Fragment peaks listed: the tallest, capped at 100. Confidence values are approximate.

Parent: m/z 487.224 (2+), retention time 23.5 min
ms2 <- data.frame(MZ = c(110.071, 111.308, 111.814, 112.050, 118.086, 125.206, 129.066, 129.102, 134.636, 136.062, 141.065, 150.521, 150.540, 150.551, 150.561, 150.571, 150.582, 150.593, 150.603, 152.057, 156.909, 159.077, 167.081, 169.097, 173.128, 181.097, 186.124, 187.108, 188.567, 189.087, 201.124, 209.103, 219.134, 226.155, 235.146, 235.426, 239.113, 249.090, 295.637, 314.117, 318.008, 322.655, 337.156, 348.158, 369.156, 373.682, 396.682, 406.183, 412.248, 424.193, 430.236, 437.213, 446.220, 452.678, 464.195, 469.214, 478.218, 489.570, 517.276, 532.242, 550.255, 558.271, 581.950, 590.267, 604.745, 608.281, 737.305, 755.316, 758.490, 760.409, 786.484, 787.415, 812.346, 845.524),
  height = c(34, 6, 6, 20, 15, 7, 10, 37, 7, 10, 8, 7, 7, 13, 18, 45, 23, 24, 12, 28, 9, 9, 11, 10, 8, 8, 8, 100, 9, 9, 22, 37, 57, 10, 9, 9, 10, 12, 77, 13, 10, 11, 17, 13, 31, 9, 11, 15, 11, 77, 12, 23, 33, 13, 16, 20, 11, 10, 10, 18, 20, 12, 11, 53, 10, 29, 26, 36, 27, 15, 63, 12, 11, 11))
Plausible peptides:
1. HASQPSM(ox)TV - 99%
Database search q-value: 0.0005 | From protein: Mothers against decapentaplegic homolog 3 (SMAD3, P84022) | Protein positions: 249-257 | Organism: Homo sapiens | Stretches of unproven order: H1-A2, S3-Q4, P5-S6
Interpreted peaks:
y1+ 118.086
y2+ 219.134
y5+ 550.255
b2+ 209.103
b4+ 424.193
b6+ 608.281
b7+ 755.316
y2-H2O+ 201.124
y3-H2O+ 348.158
y5-H2O+ 532.242
b4-H2O+ 406.183
b6-H2O+ 590.267
b6-H2O++ 295.637
b7-H2O+ 737.305
b7-H2O++ 369.156
precursor-H2O++ 478.218
imm. H 110.071

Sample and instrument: Sample from Homo sapiens. The peptides under study were measured in the absence of a protease digestion step. Fragment spectra were generated by HCD and measured on Orbitrap Fusion Lumos.